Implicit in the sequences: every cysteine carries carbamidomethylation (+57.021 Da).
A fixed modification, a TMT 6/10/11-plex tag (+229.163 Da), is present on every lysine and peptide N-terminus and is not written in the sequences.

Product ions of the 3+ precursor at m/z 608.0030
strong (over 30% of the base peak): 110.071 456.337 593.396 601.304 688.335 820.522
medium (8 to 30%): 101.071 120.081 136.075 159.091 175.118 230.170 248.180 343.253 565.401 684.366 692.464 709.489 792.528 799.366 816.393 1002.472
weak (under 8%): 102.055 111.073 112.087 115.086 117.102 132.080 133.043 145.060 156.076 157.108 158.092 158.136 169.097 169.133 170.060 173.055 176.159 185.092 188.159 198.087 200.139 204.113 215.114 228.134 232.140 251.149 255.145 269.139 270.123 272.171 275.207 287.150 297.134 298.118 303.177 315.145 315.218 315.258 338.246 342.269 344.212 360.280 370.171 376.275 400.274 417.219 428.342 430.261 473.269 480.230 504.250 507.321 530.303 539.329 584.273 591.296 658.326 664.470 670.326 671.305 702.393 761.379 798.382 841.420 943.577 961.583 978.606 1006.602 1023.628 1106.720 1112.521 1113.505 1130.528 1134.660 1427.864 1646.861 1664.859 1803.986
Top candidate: ILHVQWQSPSNAGR [very high, 99%]
Mods: only the fixed ones; Molecular formula: C78[13C]4H129N24[15N]O22; Monoisotopic mass: 1820.9849 Da; Intensity explained: 78%; Backbone bonds with an ion: 13 of 13; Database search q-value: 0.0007; From protein: Neogenin/DCC (A0A0A7LUI7); Species: Nematostella vectensis; Observed mass: 1820.987 Da; Order not shown by the fragments: none
Matched peaks:
ion	m/z
y1	175.118
y2	232.140
y3	303.177
y4	417.219
y5	504.250
y6	601.304
y7	688.335
y8	816.393
y9	1002.472
y10	1130.528
b1	343.253
b2	456.337
b3	593.396
b4	692.464
b5	820.522
b6	1006.602
b7	1134.660
y1-H2O	157.108
y1-NH3	158.092
y2-NH3	215.114
y6-NH3	584.273
y7-H2O	670.326
y7-NH3	671.305
y8-H2O	798.382
y8-NH3	799.366
y10-H2O	1112.521
y10-NH3	1113.505
a1	315.258
a2	428.342
a3	565.401
a4	664.470
a5	792.528
a6	978.606
internal SP	185.092
internal VQ-CO	200.139
internal VQ	228.134
internal LH	251.149
internal QW-CO	287.150
internal QW	315.145
internal PSNA	370.171
Imm-Q	101.071
Imm-H	110.071
Imm-R-NH3	112.087
Imm-W	159.091
whole tag	230.170
Imm-H M+1	111.073

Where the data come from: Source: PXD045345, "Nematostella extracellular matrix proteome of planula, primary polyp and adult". Sample species: Nematostella vectensis. Digested with trypsin. The instrument used was Q Exactive.